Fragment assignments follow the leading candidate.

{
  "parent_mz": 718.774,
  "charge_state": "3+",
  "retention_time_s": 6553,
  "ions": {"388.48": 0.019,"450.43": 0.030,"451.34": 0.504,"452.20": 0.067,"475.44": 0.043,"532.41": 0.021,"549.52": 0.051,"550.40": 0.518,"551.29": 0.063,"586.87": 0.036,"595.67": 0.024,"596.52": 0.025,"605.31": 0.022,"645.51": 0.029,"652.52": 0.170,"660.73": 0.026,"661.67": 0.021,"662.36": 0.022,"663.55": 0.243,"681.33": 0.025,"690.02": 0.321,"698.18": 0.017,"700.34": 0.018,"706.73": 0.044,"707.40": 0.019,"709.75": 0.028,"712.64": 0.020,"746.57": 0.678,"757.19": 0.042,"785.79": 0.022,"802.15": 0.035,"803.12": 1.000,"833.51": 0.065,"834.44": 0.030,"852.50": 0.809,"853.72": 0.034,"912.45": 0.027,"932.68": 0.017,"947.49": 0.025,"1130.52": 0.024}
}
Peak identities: {"y1": 451.34, "y2": 550.40, "y3": 663.55, "y5": 833.51, "b2": 475.44, "b6": 947.49, "b11++": 690.02, "b12++": 746.57, "b13++": 803.12, "b14++": 852.50, "y2-H2O": 532.41, "y3-H2O": 645.51, "b10-H2O++": 652.52, "y1 M+1": 452.20, "y2 M+1": 551.29, "y5 M+1": 834.44}
Possible sequences:
1. [TMTpro]-GIPLDFSSSLGIIVK[TMTpro] (prob. 99%)
Chemical formula: C88[13C]14H170N18[15N]4O27
Calculated mass: 2153.2957 Da
Matched intensity: 88%
Bond coverage: 7 of 14
Protein: Myoferlin (MYOF, Q9NZM1)
Residues: 56-70
Organism: Homo sapiens
Order taken from the database: G1-I2, P3-F6, S7-L10

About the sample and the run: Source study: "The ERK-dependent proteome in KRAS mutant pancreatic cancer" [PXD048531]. The sample was sourced from Homo sapiens. The sample: material: cultured cells; health: pancreatic ductal adenocarcinoma (KRAS mutant); extract: total peptides (global proteome); multiplexed conditions: SCH772984 1 uM vs vehicle (DMSO), 1 h and 24 h; fraction: 8. Proteolysis was carried out with trypsin. Spectra from Orbitrap Fusion Lumos, fragmentation method CID. Fragment masses are of low resolution, good to about 0.5 m/z.